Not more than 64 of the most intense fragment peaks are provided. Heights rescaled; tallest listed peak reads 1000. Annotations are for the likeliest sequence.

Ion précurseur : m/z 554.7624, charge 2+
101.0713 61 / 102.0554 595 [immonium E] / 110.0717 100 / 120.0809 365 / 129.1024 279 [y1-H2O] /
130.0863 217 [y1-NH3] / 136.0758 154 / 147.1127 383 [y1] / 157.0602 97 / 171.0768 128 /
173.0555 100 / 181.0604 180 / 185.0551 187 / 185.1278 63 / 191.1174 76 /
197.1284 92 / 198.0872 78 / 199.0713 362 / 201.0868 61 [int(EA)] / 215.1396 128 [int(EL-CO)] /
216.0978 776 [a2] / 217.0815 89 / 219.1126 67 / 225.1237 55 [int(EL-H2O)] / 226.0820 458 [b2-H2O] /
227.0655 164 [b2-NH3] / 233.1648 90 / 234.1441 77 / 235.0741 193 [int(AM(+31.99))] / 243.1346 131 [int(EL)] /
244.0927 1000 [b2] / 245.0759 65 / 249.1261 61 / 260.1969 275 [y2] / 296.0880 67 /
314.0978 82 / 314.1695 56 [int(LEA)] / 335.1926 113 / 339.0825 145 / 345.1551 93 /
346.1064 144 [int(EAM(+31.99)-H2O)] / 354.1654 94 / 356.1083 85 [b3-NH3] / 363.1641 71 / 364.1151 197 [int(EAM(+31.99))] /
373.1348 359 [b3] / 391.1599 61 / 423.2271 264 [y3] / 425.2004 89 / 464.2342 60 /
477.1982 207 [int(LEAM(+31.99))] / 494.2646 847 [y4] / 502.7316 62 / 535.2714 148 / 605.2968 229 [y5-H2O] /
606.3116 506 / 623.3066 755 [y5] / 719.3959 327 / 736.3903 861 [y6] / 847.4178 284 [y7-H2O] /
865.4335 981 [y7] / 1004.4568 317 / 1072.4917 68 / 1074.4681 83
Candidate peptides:
1. NEELEAM(+31.99)IK - 90%
Modifications: dioxidation on M7
Calculated mass: 1107.5118 Da
Precursor mass error: -1.4 ppm
Share of listed intensity explained: 67%
Cleavages seen: 7 of 8
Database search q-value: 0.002
Protein: Myosin regulatory light chain 2, skeletal muscle isoform A (mylpfa, O93409)
Protein's organism: Danio rerio
Observed mass: 1107.510 Da
Residues whose order the peaks leave open: N1-E2

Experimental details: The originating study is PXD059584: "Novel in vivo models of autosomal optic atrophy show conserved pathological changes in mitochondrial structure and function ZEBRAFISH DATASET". Origin (species): Danio rerio. 25 larval heads lysed in LYSE buffer with beads and sonication; iST kit (PreOmics) digestion; C18 nano-LC (Ultimate 3000 RSLCnano) on Q Exactive, HCD; MaxQuant label-free quantification. Protease: trypsin. Source instrument: Q Exactive. Peaks come from MaxQuant's processed lists, in which most multiply charged fragments are given as 1+.